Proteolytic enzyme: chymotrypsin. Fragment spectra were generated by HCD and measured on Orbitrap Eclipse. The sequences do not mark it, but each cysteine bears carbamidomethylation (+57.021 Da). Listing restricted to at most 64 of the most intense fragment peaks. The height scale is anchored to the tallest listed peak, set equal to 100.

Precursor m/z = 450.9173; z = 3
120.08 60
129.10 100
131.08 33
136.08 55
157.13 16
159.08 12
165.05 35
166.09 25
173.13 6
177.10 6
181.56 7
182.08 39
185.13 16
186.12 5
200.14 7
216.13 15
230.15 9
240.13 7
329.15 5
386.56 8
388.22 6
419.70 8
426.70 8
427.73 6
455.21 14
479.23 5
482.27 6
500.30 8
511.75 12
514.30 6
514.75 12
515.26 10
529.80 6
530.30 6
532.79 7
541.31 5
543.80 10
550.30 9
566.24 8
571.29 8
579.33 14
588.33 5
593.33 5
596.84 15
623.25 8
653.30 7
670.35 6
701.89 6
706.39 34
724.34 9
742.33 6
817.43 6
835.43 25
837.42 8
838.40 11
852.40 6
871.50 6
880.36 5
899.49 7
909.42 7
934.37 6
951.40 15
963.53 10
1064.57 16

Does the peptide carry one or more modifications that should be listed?
No, none.

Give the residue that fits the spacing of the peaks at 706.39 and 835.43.
That is a gap of 129.04, so it matches glutamate (E) (residue mass 129.04).

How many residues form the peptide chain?
Length: 12 residues.

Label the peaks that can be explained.
120.08: imm. F
131.08: a2
159.08: b2
166.09: y1
388.22: b4
482.27: y8++
532.79: y9++
543.80: b10++
550.30: y4
588.33: y10-NH3++
593.33: b11++
596.84: y10++
706.39: y6
817.43: y7-H2O
835.43: y7
963.53: y8
1064.57: y9

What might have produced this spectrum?
SAKTKEGVREVF
Posterior probability: 0.99
Also possible: none close

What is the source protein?
Rho-related GTP-binding protein RhoB (RHOB, P62745), residues 160 to 171 (other genes whose proteins hold it: 1).